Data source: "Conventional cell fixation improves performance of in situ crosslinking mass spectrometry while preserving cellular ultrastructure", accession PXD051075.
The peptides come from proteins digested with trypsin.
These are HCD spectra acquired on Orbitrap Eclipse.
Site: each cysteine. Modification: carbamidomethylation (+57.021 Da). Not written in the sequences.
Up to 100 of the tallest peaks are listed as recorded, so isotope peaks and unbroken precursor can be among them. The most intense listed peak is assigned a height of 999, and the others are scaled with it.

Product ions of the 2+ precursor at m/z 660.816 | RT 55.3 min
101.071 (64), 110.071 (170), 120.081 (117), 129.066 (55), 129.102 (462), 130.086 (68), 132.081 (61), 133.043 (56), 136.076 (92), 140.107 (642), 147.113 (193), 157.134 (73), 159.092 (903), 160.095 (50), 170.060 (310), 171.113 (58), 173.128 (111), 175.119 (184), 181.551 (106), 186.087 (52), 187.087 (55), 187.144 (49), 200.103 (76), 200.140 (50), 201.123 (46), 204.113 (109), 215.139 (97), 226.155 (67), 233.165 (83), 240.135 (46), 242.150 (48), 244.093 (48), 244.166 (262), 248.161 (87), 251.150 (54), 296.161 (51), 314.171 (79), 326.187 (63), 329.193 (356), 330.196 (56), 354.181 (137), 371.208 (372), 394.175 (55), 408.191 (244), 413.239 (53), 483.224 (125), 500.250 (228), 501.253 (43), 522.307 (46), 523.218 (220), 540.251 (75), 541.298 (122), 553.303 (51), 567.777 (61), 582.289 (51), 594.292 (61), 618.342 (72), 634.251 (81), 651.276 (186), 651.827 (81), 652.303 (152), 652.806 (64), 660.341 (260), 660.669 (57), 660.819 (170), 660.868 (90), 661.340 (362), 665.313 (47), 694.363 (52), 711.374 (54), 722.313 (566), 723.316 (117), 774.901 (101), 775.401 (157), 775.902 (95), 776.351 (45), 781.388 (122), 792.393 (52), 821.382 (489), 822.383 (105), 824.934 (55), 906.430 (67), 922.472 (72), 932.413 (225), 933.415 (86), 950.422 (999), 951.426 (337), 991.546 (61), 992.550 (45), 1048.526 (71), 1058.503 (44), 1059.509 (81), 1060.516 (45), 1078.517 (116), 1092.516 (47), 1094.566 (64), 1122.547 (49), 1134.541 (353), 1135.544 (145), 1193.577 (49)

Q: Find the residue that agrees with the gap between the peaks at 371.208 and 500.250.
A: The interval measures 129.042 and matches glutamate (E), residue mass 129.043.

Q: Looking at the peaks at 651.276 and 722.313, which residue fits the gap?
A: Taking the difference yields 71.037, in agreement with alanine (A), residue mass 71.037.

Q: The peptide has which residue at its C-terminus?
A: Lysine, i.e. K.

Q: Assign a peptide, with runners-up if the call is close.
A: WK[Propionyl]EVAQDCTK
Match confidence: probable

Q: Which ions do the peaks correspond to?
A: 147.11 is y1, 248.16 is y2, 408.19 is y3, 523.22 is y4, 651.28 is y5, 722.31 is y6, 821.38 is y7, 950.42 is y8, 1134.54 is y9, 567.78 is y9++, 371.21 is b2, 500.25 is b3, 129.10 is y1-H2O, 130.09 is y1-NH3, 634.25 is y5-NH3, 932.41 is y8-H2O, 354.18 is b2-NH3, 483.22 is b3-NH3, 582.29 is b4-NH3, 781.39 is b6-NH3, 652.30 is precursor-NH3++, 660.82 is precursor++, 171.11 is internal VA, 200.10 is internal AQ, 244.09 is internal QD, 296.16 is internal K[Propionyl]E-H2O, 314.17 is internal K[Propionyl]E, 413.24 is internal K[Propionyl]EV, 101.07 is Imm-Q, 133.04 is Imm-C(cam), 159.09 is Imm-W, 160.10 is Imm-W 13C, 501.25 is b3 13C, 652.81 is precursor-NH3++ 13C, 723.32 is y6 13C, 822.38 is y7 13C, 933.42 is y8-H2O 13C, 951.43 is y8 13C, 1135.54 is y9 13C

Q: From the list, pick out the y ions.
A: y1, y2, y3, y4, y5, y6, y7, y8 and y9.

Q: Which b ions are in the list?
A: b2 and b3.

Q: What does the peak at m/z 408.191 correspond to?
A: m/z: 408.191 | Ion: y3 | Description: the last 3 residues (CTK), charge 1+